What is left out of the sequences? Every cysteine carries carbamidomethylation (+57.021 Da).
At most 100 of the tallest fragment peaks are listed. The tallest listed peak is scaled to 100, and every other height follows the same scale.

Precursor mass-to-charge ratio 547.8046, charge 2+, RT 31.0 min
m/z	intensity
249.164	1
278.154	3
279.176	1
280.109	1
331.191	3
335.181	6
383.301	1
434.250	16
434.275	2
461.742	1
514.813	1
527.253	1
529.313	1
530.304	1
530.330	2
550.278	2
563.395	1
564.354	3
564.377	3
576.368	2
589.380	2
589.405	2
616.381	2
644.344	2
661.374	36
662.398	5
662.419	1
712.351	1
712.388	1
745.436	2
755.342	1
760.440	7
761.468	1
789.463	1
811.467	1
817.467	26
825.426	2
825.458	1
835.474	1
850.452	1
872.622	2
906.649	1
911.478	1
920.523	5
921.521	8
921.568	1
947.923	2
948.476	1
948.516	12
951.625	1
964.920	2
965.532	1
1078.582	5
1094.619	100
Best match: IRIYDVGMK, probability 0.99
PTMs: none
Chemical formula: C49H83N13O13S
Precursor error: -0.7 ppm
Intensity explained: 74%
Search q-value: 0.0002
Observed mass: 1093.595 Da
Marked peaks: 278.154 [y2], 335.181 [y3], 434.250 [y4], 712.351 [y6], 825.426 [y7], 661.374 [b5], 331.191 [b5 2+], 760.440 [b6], 817.467 [b7], 948.516 [b8], 529.313 [b4-NH3], 644.344 [b5-NH3], 1094.619 [precursor]

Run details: Sample: Arabidopsis thaliana. Experimental condition: material: seedlings; time: 10 days; extract: anti-GFP immunoprecipitation. Digestion: trypsin. For these measurements the instrument was timsTOF Pro and fragmentation was done by CID.